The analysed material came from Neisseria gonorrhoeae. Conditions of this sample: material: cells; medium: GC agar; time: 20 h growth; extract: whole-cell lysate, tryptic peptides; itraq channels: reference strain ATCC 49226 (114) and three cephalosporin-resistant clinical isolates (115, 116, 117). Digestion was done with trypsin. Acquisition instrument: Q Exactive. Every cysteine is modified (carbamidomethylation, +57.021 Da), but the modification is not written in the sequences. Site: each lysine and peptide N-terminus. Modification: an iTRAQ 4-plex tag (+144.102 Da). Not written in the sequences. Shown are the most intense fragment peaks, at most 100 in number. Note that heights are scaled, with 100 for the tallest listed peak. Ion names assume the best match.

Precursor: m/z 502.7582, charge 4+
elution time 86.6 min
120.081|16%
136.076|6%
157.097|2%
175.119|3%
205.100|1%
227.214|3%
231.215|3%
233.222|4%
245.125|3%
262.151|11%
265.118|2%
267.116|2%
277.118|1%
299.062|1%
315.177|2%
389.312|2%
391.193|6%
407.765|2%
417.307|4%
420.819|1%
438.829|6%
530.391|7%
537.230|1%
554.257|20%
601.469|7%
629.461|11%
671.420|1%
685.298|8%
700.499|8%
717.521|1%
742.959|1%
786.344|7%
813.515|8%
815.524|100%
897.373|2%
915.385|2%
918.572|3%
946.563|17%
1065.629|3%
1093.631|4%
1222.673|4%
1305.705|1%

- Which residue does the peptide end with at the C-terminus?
  Arginine [R].

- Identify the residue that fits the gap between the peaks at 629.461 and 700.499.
  It works out to 71.038, which fits alanine (A) (residue mass 71.037).

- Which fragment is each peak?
  815.52 b(5)
554.26 y(4)
946.56 b(6)
120.08 imm F
629.46 b(3)
262.15 y(2)
700.50 b(4)
685.30 y(5)
530.39 b(2)
601.47 a(3)
786.34 y(6)
136.08 imm Y
391.19 y(3)
417.31 b(1)
1093.63 b(7)
1222.67 b(8)
175.12 y(1)
918.57 a(6)
245.13 y(2)-NH3
389.31 a(1)
915.39 y(7)
897.37 y(7)-H2O
537.23 y(4)-NH3
277.12 FE internal
1305.71 b(9)-H2O

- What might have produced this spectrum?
  * KLVADMFETMYESR: 99%

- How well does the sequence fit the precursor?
  The calculated m/z equals 502.7585; accordingly, the error equals -0.6 ppm.

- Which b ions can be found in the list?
  b1, b2, b3, b4, b5, b6, b7 and b8.

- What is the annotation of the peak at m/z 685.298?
  Ion y(5) is the peak at m/z 685.298: the last 5 residues (MYESR), charge 1+.

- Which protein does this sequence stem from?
  Peptide deformylase (def, Q5F5P6), residues 30 to 43.